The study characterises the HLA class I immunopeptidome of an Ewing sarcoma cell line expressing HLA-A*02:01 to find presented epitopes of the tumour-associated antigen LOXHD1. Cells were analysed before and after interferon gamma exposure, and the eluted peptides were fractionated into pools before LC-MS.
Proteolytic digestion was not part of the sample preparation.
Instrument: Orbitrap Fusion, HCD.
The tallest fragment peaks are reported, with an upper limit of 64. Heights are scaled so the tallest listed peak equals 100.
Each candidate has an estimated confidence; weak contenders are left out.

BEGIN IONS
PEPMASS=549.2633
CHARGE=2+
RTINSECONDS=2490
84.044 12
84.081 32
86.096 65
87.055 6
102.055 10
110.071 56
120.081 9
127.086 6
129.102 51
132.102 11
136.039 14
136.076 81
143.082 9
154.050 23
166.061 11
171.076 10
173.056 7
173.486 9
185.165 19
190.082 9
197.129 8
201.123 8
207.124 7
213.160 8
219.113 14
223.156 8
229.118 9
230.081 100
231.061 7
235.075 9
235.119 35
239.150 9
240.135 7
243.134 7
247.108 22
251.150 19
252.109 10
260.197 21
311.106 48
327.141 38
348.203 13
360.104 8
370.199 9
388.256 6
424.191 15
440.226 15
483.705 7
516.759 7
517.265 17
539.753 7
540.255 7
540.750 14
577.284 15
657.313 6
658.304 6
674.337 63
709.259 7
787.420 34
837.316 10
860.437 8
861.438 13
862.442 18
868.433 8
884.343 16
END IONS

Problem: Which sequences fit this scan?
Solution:
  YM[+15.9949]LPHLHNG | 99%

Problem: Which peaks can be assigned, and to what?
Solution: 86.096 [Imm-L/I]; 87.055 [Imm-N]; 110.071 [Imm-H]; 136.076 [Imm-Y]; 173.056 [y2-NH3]; 190.082 [y2]; 207.124 [internal PH-CO]; 223.156 [internal HL-CO]; 235.119 [internal PH]; 247.108 [b2-CH4SO]; 251.150 [internal HL]; 252.109 [internal HN]; 311.106 [b2]; 327.141 [y3]; 348.203 [internal LPH]; 424.191 [b3]; 440.226 [y4]; 517.265 [precursor-CH4SO 2+]; 540.255 [precursor-H2O 2+]; 540.750 [precursor-NH3 2+]; 577.284 [y5]; 657.313 [y6-NH3]; 658.304 [b5]; 674.337 [y6]; 787.420 [y7]

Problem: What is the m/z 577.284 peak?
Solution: At m/z 577.284: y5, corresponding to the last 5 residues (HLHNG), charge 1+.

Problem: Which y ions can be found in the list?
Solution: y2, y3, y4, y5, y6 and y7.

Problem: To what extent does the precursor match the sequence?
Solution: Theory gives m/z 549.2635; the error is then -0.3 ppm.

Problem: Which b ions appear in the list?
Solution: b2, b3 and b5.